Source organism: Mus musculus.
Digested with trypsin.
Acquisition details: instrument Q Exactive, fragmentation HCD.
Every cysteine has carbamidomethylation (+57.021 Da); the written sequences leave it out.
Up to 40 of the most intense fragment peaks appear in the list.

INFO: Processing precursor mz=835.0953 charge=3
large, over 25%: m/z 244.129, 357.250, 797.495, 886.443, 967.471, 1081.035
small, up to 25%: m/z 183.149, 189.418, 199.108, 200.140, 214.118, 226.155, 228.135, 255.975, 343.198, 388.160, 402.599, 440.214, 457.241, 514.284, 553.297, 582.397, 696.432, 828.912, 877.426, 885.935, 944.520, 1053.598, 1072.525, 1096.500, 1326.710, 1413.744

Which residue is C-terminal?
Lysine, i.e. K.

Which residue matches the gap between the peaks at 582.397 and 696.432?
Between the peaks lies a gap of 114.035, matching asparagine (N), for which the residue mass is 114.043.

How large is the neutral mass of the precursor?
2502.264 Da, obtained as 3 × (m/z − 1.00728).

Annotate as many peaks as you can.
357.250 -> y(3) +PIK, 582.397 -> y(5) +PK, 696.432 -> y(6) +N, 797.495 -> y(7) +T, 1053.598 -> y(9) +QQ, 1326.710 -> y(11) +CL, 1413.744 -> y(12) +S, 828.912 -> y(14) 2+ +QD, 885.935 -> y(15) 2+ +N, 967.471 -> y(16) 2+ +Y, 1081.035 -> y(18) 2+ +NI, 244.129 -> b(3) +SGV, 343.198 -> b(4) +V, 457.241 -> b(5) +N, 877.426 -> y(15)-NH3 2+, 440.214 -> b(5)-NH3, 553.297 -> b(6)-NH3, 1072.525 -> b(10)-H2O, 200.140 -> int(NI-CO), 214.118 -> int(VN), 226.155 -> int(PK), 228.135 -> int(NI)

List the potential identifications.
SGVVNIYNQDSCLQQTNPKPIK
Match probability: 0.99